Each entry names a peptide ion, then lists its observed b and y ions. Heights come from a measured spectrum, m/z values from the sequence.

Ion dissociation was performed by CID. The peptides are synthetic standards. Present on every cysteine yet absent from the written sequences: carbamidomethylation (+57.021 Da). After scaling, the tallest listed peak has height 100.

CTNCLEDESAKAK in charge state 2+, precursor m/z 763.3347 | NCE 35
633.357=100 <y6>
877.426=90 <y8>
748.384=65 <y7>
990.510=62 <y9>
632.796=48 <y11^2>
1264.584=43 <y11>
1150.541=39 <y10>
893.313=33 <b7>
504.314=29 <y5>
683.319=21 <y12^2>
1379.557=19 <b12>
536.159=16 <b4>
376.129=13 <b3>
649.243=11 <b5>
262.086=11 <b2>
690.282=10 <b12^2>
1180.425=10 <b10>
1022.355=9 <b8>
575.774=9 <y10^2>
417.282=8 <y4>
346.245=8 <y3>
778.286=8 <b6>
654.763=7 <b11^2>
1308.520=7 <b11>
1109.387=4 <b9>
218.150=3 <y2>
1365.631=2 <y12>
495.759=1 <y9^2>

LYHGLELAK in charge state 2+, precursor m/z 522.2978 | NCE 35
384.224=100 <y7^2>
630.382=30 <y6>
767.441=24 <y7>
465.756=15 <y8^2>
414.214=13 <b3>
897.483=6 <b8>
331.234=4 <y3>
713.362=3 <b6>
471.235=3 <b4>
826.446=3 <b7>
573.361=2 <y5>
277.155=2 <b2>
460.277=1 <y4>
584.319=1 <b5>
218.150=1 <y2>
930.504=1 <y8>
413.727=1 <b7^2>
449.245=1 <b8^2>
147.113=1 <y1>
357.184=1 <b6^2>
292.663=1 <b5^2>
230.642=1 <y4^2>
287.184=1 <y5^2>
236.121=1 <b4^2>

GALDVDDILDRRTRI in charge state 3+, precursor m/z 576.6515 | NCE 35
351.230=100 <y5^2>
743.902=78 <y12^2>
521.828=53 <y8^2>
686.299=44 <b7>
686.389=44 <y11^2>
456.245=39 <b5>
800.444=35 <y13^2>
636.855=17 <y10^2>
1027.494=15 <b10>
357.177=13 <b4>
799.383=12 <b8>
465.286=10 <y7^2>
798.926=10 <b14^2>
242.150=7 <b3>
670.352=6 <b12^2>
273.180=5 <y4^2>
389.251=3 <y3>
579.341=3 <y9^2>
545.352=3 <y4>
408.744=2 <y6^2>
288.203=2 <y2>
912.467=2 <b9>
701.453=2 <y5>
835.963=1 <y14^2>
720.876=1 <b13^2>
1183.595=1 <b11>
592.301=1 <b11^2>
929.564=1 <y7>
816.480=1 <y6>

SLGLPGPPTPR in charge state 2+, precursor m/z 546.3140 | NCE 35
721.399=100 <y7>
371.229=30 <b4>
258.145=18 <b3>
361.203=14 <y7^2>
891.505=7 <y9>
201.123=5 <b2>
567.325=3 <y5>
446.256=3 <y9^2>
624.346=2 <y6>
525.303=2 <b6>
820.456=2 <b9>
417.745=2 <y8^2>
284.166=2 <y5^2>
272.172=2 <y2>
468.282=1 <b5>
175.119=1 <y1>
470.272=1 <y4>
834.483=1 <y8>
373.219=1 <y3>
719.409=1 <b8>
917.509=1 <b10>
622.356=1 <b7>
312.677=1 <y6^2>
1004.589=1 <y10>

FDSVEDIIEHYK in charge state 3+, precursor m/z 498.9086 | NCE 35
674.325=100 <y11^2>
674.806=84 <b11^2>
263.103=47 <b2>
689.362=29 <y5>
576.278=24 <y4>
523.761=21 <y8^2>
693.273=13 <b6>
573.295=11 <y9^2>
310.176=10 <y2>
447.235=7 <y3>
459.240=6 <y7^2>
806.357=6 <b7>
917.473=5 <y7>
1046.515=5 <y8>
350.135=5 <b3>
802.446=4 <y6>
578.246=2 <b5>
593.275=1 <b10^2>
449.203=1 <b4>
919.441=1 <b8>
1048.483=1 <b9>
288.642=1 <y4^2>
1185.542=1 <b10>
1145.584=1 <y9>
155.592=1 <y2^2>
1348.606=1 <b11>

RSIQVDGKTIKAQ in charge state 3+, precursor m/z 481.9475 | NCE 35
373.232=100 <y7^2>
699.378=95 <b6>
560.340=56 <y5>
584.352=18 <b5>
649.383=17 <b12^2>
459.293=17 <y4>
756.400=13 <b7>
613.864=12 <b11^2>
485.283=11 <b4>
346.208=10 <y3>
493.275=8 <b9^2>
357.224=8 <b3>
430.745=6 <y8^2>
218.114=6 <y2>
884.495=5 <b8>
745.457=5 <y7>
549.817=5 <b10^2>
147.076=4 <y1>
860.484=4 <y8>
243.145=3 <b4^2>
344.721=3 <y6^2>
280.674=3 <y5^2>
644.367=2 <y12^2>
688.435=2 <y6>
244.140=1 <b2>
442.751=1 <b8^2>
959.552=1 <y9>
1098.627=1 <b10>
544.309=1 <y10^2>
292.679=1 <b5^2>
378.704=1 <b7^2>
985.543=1 <b9>
350.193=1 <b6^2>
230.150=1 <y4^2>
1087.611=1 <y10>
1226.722=1 <b11>

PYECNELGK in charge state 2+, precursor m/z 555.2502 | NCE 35
849.377=100 <y7>
1012.440=33 <y8>
720.334=30 <y6>
261.123=22 <b2>
390.166=15 <b3>
317.218=13 <y3>
793.282=13 <b6>
204.134=9 <y2>
906.366=8 <b7>
506.724=5 <y8^2>
446.261=3 <y4>
963.388=2 <b8>
664.240=2 <b5>
560.304=1 <y5>
550.197=1 <b4>

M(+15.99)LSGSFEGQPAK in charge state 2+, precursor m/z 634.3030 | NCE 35
1007.479=100 <y10>
920.447=53 <y9>
315.166=53 <y6^2>
315.203=53 <y3>
953.403=38 <b9>
261.127=30 <b2>
500.283=28 <y5>
776.394=24 <y7>
1121.493=23 <b11>
863.426=15 <y8>
1120.563=13 <y11>
348.159=13 <b3>
768.323=10 <b7>
629.325=5 <y6>
492.212=5 <b5>
504.243=4 <y10^2>
443.261=4 <y4>
825.345=4 <b8>
218.150=3 <y2>
405.180=2 <b4>
432.217=1 <y8^2>
639.281=1 <b6>
1050.456=1 <b10>

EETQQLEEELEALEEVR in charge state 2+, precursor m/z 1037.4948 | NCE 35
716.394=100 <y6>
532.273=86 <y4>
1345.648=82 <y11>
845.436=81 <y7>
645.357=78 <y5>
1216.606=73 <y10>
1429.633=58 <b12>
958.520=51 <y8>
1458.732=42 <y12>
1087.563=40 <y9>
1542.717=34 <b13>
1358.596=33 <b11>
1229.553=28 <b10>
403.230=27 <y3>
1116.469=26 <b9>
858.384=23 <b7>
908.452=23 <y15^2>
1586.791=18 <y13>
987.427=17 <b8>
729.341=16 <b6>
1899.871=13 <b16>
1671.760=12 <b14>
857.928=9 <y14^2>
616.257=9 <b5>
1800.802=5 <b15>
488.199=4 <b4>
793.899=3 <y13^2>
360.140=2 <b3>
1714.849=2 <y14>
544.285=2 <y9^2>
673.328=1 <y11^2>
1815.897=1 <y15>

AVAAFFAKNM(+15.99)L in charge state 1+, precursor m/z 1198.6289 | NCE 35
920.499=100 <b9>
1067.534=80 <b10>
678.361=64 <b7>
592.312=43 <y5>
607.324=39 <b6>
1028.523=38 <y9>
739.381=35 <y6>
521.275=33 <y4>
806.456=32 <b8>
886.449=30 <y7>
957.486=27 <y8>
460.255=10 <b5>
393.180=4 <y3>
1127.592=1 <y10>

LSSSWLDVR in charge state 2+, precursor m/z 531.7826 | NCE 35
862.442=100 <y7>
274.187=67 <y2>
502.298=61 <y4>
688.378=45 <y5>
789.378=39 <b7>
389.214=38 <y3>
775.410=26 <y6>
201.123=24 <b2>
949.474=19 <y8>
561.267=16 <b5>
431.725=13 <y7^2>
674.351=12 <b6>
175.119=7 <y1>
375.187=5 <b4>
888.446=5 <b8>
344.692=5 <y5^2>
475.241=4 <y8^2>
288.155=2 <b3>
388.208=1 <y6^2>

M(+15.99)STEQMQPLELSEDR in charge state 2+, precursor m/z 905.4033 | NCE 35
958.484=100 <y8>
852.323=32 <b7>
1086.543=26 <y9>
619.305=22 <y5>
1217.583=17 <y10>
506.221=16 <y4>
1191.502=13 <b10>
748.347=12 <y6>
724.264=10 <b6>
1304.586=10 <b11>
1345.642=9 <y11>
861.431=7 <y7>
788.370=6 <y13^2>
1062.459=5 <b9>
1391.618=4 <b12>
1474.684=4 <y12>
593.224=4 <b5>
465.165=3 <b4>
290.146=3 <y2>
1575.732=2 <y13>
831.886=2 <y14^2>
419.188=2 <y3>
1635.688=2 <b14>
1520.661=1 <b13>
949.375=1 <b8>
431.219=1 <y7^2>
1662.764=1 <y14>
609.295=1 <y10^2>
336.122=1 <b3>
673.324=1 <y11^2>